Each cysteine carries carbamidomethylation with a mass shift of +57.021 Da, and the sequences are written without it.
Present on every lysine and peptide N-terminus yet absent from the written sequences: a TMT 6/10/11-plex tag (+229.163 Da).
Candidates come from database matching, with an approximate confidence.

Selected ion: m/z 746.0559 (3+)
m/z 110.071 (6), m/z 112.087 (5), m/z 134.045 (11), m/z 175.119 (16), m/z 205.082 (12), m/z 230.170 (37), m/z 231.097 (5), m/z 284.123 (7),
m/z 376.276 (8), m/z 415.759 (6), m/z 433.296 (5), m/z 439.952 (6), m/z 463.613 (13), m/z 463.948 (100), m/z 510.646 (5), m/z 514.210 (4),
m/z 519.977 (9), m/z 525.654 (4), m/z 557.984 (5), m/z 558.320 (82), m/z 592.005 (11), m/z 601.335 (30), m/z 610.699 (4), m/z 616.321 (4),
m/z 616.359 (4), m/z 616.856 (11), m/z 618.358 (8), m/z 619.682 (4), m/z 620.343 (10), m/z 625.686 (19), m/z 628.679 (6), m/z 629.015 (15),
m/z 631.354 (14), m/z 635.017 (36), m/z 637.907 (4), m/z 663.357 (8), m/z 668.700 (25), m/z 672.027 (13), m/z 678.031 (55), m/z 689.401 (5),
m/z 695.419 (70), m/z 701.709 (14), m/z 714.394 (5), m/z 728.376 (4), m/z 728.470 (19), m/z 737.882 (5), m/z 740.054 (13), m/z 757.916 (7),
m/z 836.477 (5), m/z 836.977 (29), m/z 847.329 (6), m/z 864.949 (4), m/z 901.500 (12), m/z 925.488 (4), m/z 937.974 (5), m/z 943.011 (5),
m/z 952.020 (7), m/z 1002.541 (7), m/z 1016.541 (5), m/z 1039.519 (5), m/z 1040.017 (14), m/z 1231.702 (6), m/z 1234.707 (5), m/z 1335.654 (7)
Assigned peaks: 134.045 y1 +D | 205.082 y2 +A | 847.329 y8 | 415.759 b3(2+) +NKE | 637.907 b5(2+) +SK | 695.419 b6(2+) +D | 836.977 b9(2+) +PAD | 901.500 b10(2+) +E | 952.020 b11(2+) +T | 1016.541 b12(2+) +E | 937.974 y13-18(2+) | 943.011 b11-18(2+) | 740.054 parent-18(3+) | 284.123 internal-DPA | 514.210 internal-PADET | 230.170 intact tag
Rank 1: NKESKDPADETEAD
Probability: 0.99
Mods: only the fixed ones
Molecular formula: C85[13C]12H157N20[15N]3O36
Calculated mass: 2235.1475 Da
Matched intensity: 26%
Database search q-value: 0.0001
Protein match: Stathmin (Stmn1, P54227)
Location: 136-149
Protein's organism: Mus musculus
Residues the ladder does not order: N1-E3, S4-K5, P7-D9

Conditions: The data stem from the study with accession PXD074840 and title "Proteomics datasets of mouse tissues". Species sampled: Mus musculus. Cleavage enzyme: trypsin. The mass spectrometer used was Orbitrap Exploris 240, with HCD as the fragmentation method.